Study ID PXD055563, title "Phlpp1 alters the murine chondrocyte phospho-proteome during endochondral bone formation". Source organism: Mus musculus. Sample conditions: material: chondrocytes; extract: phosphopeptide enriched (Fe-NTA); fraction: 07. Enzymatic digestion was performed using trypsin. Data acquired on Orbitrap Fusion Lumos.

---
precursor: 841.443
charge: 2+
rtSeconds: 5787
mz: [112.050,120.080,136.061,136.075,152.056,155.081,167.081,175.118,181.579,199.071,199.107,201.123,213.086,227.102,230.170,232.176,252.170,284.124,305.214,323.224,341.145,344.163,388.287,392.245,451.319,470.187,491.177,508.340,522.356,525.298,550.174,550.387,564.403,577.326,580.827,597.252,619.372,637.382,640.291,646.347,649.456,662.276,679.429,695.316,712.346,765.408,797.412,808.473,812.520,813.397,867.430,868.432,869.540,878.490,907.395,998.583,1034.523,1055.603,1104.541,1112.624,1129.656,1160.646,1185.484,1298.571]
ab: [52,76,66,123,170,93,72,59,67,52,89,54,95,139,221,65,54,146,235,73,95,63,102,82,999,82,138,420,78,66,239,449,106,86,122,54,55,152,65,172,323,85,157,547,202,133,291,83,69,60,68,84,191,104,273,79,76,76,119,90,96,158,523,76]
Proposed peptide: [Acetyl]-MLGPEGGEGYVVK[TMTpro]
Confidence: 0.99
PTMs: acetylation on the N-terminus and a TMTpro tag on K13; Formula: C69[13C]7H121N15[15N]2O23S; Theoretical neutral mass: 1680.8717 Da; Bonds covered: 9 of 12; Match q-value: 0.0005; Protein match: Heterogeneous nuclear ribonucleoprotein F (Hnrnpf, Q9Z2X1); Residues: 2-14; Taxon: Mus musculus; Observed mass: 1680.871 Da
Fragment annotation:
y1	451.32
y2	550.39
y3	649.46
tag ion	305.21
y5	869.54
int(GPE)	284.12
imm Y	136.08
int(GPEG)	341.15
y8	1112.62
int(PEGGE)	470.19
y6	998.58
y7	1055.60
y4	812.52
b3	344.16